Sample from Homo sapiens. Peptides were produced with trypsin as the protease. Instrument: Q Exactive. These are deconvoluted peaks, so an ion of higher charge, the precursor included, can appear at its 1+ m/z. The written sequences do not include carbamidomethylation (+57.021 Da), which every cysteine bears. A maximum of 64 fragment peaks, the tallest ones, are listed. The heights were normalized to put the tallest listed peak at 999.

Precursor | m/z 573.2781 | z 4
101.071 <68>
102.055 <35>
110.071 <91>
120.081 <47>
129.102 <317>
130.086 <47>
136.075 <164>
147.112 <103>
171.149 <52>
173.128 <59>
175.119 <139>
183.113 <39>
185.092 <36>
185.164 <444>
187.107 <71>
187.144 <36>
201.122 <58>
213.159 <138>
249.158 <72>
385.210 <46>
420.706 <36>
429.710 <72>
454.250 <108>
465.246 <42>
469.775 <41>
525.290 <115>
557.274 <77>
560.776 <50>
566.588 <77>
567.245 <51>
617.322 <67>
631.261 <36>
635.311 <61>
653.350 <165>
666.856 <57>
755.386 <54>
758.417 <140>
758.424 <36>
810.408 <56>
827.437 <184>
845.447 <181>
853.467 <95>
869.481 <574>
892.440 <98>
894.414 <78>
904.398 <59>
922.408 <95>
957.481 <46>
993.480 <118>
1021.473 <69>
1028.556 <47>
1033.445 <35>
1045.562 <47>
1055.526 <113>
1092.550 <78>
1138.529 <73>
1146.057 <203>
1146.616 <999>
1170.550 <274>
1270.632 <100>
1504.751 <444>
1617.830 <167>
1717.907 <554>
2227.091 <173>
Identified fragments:
y1 175.12
y4 454.25
y5 525.29
y6 653.35
y8 853.47
y10 1055.53
y11 1170.55
y12++ 635.31
b5 631.26
b7 922.41
b8 1021.47
b9++ 560.78
b5-CH4SO 567.25
b7-H2O 904.40
b8-CH4SO 957.48
a7 894.41
a8 993.48
p-CH4SO++++ 557.27
imm(Q) 101.07
imm(E) 102.06
imm(H) 110.07
imm(Y) 136.08
First choice: [Gln->pyro-Glu]-QSRM[Oxidation]EKYVVDSDTVQAHAAR (0.99)
Modified residues: cyclisation to pyroglutamate on the N-terminus and oxidation on M4; Elemental formula: C95H152N30O34S; Calculated monoisotopic mass: 2289.0808 Da; Explained intensity: 25%; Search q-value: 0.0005; Source protein: Synaptopodin-2 (SYNPO2, Q9UMS6); Residues: 880-899; Species: Homo sapiens; Order taken from the database: Q1-E5, K6-Y7, S11-D12, T13-V14, H17-A19